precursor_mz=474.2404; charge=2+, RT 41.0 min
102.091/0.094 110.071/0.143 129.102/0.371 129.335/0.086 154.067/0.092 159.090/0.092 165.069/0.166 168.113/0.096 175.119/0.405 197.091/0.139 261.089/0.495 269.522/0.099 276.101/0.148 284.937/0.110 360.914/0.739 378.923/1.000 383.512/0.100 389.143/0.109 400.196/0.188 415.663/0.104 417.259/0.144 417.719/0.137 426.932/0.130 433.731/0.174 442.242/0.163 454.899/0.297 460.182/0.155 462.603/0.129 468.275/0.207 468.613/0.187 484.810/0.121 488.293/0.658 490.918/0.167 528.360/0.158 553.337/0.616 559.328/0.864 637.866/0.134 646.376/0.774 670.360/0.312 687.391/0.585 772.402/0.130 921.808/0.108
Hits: {"(ac)-AM(ox)QAAK(gg)R": "99%"}
Modifications: acetylation on the N-terminus, oxidation on M2 and a diglycine remnant of ubiquitin on K6
Molecular formula: C37H66N14O13S
Theoretical neutral mass: 946.4654 Da
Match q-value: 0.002
Protein match: Splicing factor 3B subunit 6 (SF3B6, Q9Y3B4)
Position in protein: 2-8
Peak annotations: 559.33 y4, 488.29 y3, 687.39 y5, 261.09 b2, 175.12 y1, 670.36 y5-NH3, 442.24 precursor-CH4SO^2, 460.18 b4, 417.26 y2, 197.09 b2-CH4SO, 417.72 y6^2, 389.14 b3

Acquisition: The sample was obtained from Homo sapiens. The sample: strain: HCT116; material: cells; health: colon carcinoma; treatment: untreated; dose: 0 M; time: 0 min; extract: di-Gly peptide enrichment of TUBE-captured ubiquitylated proteins. Digestion was done with trypsin. The spectra were recorded on Q Exactive.